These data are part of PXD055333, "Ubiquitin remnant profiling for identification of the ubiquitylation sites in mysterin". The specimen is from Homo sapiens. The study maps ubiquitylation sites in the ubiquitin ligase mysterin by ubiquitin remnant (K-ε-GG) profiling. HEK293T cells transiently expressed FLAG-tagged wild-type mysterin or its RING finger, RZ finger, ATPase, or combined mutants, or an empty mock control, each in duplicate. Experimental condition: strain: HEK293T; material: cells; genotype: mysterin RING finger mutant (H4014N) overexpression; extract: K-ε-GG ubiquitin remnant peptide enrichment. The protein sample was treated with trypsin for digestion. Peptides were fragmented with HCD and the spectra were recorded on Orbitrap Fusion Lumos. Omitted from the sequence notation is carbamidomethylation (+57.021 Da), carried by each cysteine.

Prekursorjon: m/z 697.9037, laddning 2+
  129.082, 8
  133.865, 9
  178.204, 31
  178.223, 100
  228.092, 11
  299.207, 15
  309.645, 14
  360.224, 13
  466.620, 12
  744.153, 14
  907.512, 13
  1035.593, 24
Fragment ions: 299.207 = b3+, 360.224 = y2+, 907.512 = b9+, 1035.593 = b10+
Potential peptides:
1. KAVPVESPVQK[GG]V, highly likely, 90%
Calculated monoisotopic mass: 1393.7929 Da
Bond coverage: 3 of 11
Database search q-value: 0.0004
Taxon: Homo sapiens